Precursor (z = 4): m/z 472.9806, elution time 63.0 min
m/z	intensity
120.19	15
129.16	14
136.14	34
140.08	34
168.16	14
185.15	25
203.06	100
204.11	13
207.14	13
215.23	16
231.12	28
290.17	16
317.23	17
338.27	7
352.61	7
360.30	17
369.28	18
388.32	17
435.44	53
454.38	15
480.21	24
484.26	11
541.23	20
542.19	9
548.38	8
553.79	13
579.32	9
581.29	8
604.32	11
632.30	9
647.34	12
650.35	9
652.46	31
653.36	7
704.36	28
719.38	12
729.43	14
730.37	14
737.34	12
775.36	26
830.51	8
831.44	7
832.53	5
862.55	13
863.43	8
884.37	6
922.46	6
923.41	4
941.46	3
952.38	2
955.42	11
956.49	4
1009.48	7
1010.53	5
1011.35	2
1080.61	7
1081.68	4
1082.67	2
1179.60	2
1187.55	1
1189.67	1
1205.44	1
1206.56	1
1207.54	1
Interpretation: unassigned

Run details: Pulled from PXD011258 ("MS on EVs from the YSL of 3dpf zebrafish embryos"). Taxon: Danio rerio. Experimental condition: material: extracellular vesicles. Proteins were proteolysed with trypsin. Note that the data were acquired on LTQ Orbitrap with HCD fragmentation. MS2 resolution: low (0.5 m/z tolerance).